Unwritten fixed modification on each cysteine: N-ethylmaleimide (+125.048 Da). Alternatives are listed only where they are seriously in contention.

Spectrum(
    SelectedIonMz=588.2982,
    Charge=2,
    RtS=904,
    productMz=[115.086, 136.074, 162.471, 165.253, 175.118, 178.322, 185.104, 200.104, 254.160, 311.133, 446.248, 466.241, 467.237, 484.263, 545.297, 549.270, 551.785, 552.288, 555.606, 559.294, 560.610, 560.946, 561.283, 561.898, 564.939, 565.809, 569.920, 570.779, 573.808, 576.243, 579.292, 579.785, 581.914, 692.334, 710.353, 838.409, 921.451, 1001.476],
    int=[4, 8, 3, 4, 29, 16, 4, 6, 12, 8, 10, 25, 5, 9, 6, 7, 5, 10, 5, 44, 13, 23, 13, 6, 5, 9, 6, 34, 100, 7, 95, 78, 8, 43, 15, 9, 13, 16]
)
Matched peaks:
* 175.118 = y_1 +R
* 466.241 = y_4 +GAY
* 692.334 = y_6 +PE
* 200.104 = b_2 +QA
* 484.263 = b_4 +QR
* 710.353 = b_6 +PE
* 838.409 = b_8 +GA
* 1001.476 = b_9 +Y
* 311.133 = b_3-17
* 467.237 = b_4-17
* 579.292 = parent-18(2+)
* 579.785 = parent-17(2+)
* 254.160 = internal-RP
* 136.074 = imm. Y
Peptide: QAQRPEGAYR (0.98)
Monoisotopic mass: 1174.5843 Da; Mass error: -2.1 ppm; Bonds covered: 5 of 9; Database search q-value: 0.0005; Neutral mass: 1174.582 Da; Cleavage: one end was not made by the enzyme; Residues whose order the peaks leave open: Q1-A2, Q3-R4, P5-E6, G7-A8

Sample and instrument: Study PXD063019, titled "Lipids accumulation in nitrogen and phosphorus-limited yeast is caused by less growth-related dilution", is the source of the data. The study's record names Yarrowia lipolytica and Rhodotorula toruloides. Digestion: trypsin. Ions fragmented via HCD.